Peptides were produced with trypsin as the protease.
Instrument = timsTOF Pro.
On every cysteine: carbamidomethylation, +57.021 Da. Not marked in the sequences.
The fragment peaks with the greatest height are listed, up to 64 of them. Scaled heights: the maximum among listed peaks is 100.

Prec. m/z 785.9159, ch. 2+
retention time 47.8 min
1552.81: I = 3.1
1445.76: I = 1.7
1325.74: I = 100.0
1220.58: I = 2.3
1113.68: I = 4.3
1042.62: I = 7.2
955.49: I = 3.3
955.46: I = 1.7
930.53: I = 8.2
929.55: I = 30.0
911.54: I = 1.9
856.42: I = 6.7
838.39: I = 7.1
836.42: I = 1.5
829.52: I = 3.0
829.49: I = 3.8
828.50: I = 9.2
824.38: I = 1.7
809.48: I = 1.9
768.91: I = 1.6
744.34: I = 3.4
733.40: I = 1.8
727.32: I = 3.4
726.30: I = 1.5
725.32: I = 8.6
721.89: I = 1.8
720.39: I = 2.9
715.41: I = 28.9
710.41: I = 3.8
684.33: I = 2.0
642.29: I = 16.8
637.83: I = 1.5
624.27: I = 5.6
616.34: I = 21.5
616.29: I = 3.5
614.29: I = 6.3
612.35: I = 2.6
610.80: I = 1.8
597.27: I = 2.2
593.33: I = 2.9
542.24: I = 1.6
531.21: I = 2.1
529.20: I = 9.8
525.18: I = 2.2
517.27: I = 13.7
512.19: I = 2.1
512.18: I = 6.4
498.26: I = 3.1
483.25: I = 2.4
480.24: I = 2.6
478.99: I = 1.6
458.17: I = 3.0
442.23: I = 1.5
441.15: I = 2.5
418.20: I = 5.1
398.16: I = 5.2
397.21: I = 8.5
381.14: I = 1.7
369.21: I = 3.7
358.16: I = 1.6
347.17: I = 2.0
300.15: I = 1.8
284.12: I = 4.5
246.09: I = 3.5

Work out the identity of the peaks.
347.17: y3 +DGR
418.20: y4 +A
517.27: y5 +V
616.34: y6 +V
715.41: y7 +V
828.50: y8 +L
929.55: y9 +T
1042.62: y10 +I
1325.74: y13 +PDA
720.39: y14++ +N
246.09: b2 +MN
458.17: b4 +PD
529.20: b5 +A
642.29: b6 +I
856.42: b8 +TL
955.49: b9 +V
911.54: y9-H2O
441.15: b4-NH3
512.18: b5-NH3
725.32: b7-H2O
726.30: b7-NH3
614.29: a6
284.12: int PDA
397.21: int PDAI
398.16: int NPDA
498.26: int PDAIT

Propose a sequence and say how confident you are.
MNPDAITLVVVADGR
Certainty: almost certain

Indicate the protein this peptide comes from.
Host cell attachment protein (CCNA_02604, A0A0H3CAZ2), residues 1 to 15.

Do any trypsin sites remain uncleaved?
The peptide contains none.